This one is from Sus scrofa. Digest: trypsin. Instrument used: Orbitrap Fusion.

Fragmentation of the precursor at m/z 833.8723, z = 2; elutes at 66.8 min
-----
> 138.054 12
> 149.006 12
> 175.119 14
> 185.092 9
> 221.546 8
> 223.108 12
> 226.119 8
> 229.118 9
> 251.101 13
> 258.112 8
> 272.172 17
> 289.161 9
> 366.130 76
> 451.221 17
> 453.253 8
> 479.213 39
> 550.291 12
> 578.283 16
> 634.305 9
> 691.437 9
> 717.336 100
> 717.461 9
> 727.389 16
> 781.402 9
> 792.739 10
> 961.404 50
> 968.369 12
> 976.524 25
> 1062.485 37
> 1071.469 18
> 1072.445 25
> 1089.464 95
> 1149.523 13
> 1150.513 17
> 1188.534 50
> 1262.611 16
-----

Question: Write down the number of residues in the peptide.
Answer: 14 residues in total.

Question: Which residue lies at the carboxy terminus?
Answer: Arginine, R.

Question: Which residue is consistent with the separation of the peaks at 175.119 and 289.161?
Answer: Between the peaks lies a gap of 114.042, matching asparagine (N), for which the residue mass is 114.043.

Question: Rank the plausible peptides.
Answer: SYDLVQEDPC[+58.0055]GLNR (99%)

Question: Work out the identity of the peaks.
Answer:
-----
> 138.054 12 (?)
> 149.006 12 (?)
> 175.119 14 (y1)
> 185.092 9 (?)
> 221.546 8 (?)
> 223.108 12 (a2)
> 226.119 8 (?)
> 229.118 9 (DL internal)
> 251.101 13 (b2)
> 258.112 8 (?)
> 272.172 17 (?)
> 289.161 9 (y2)
> 366.130 76 (b3)
> 451.221 17 (a4)
> 453.253 8 (?)
> 479.213 39 (b4)
> 550.291 12 (a5)
> 578.283 16 (b5)
> 634.305 9 (?)
> 691.437 9 (?)
> 717.336 100 (y6)
> 717.461 9 (?)
> 727.389 16 (?)
> 781.402 9 (?)
> 792.739 10 (?)
> 961.404 50 (y8)
> 968.369 12 (?)
> 976.524 25 (?)
> 1062.485 37 (?)
> 1071.469 18 (?)
> 1072.445 25 (y9-NH3)
> 1089.464 95 (y9)
> 1149.523 13 (?)
> 1150.513 17 (?)
> 1188.534 50 (y10)
> 1262.611 16 (?)
-----

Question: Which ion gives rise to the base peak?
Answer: At m/z 717.336: y6, corresponding to the last 6 residues (PCGLNR), charge 1+.

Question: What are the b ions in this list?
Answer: b2, b3, b4 and b5.

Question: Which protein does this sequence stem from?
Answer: Exportin-5 (A0A8D1AZF2), residues 701 to 714 (other genes whose proteins hold it: 7).